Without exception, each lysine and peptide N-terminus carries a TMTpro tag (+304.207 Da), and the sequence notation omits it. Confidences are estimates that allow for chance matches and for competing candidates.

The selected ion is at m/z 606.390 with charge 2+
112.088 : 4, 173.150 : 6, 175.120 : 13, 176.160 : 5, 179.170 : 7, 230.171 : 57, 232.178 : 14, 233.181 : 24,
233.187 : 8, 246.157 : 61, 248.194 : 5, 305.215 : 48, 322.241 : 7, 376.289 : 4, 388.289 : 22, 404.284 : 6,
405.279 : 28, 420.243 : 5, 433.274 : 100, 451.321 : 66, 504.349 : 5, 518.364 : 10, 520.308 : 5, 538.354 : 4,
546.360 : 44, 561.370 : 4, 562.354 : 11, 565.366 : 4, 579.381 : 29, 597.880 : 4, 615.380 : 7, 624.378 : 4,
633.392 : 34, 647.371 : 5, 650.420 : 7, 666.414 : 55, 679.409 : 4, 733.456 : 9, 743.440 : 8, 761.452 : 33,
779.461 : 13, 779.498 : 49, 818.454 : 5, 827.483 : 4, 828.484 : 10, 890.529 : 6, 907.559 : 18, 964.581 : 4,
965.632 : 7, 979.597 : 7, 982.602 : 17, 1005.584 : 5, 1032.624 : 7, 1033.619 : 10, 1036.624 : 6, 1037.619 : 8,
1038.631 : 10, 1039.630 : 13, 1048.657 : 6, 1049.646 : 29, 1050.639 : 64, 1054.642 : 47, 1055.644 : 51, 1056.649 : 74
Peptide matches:
#1 IGAGASK (weak)
Observed mass: 1210.765 Da
Fragment assignments: cleaved tag 305.22; y1 451.32; a3 518.36; y2 538.35; b3 546.36; y4 666.41; a6 733.46; b6-H2O 743.44; b6 761.45

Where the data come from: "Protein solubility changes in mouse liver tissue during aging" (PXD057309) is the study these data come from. Organism: Mus musculus. Sample conditions: run type: fraction series; material: liver; fraction: 48. Protease for the digest: trypsin. Run on Orbitrap Exploris 480, fragmented with HCD.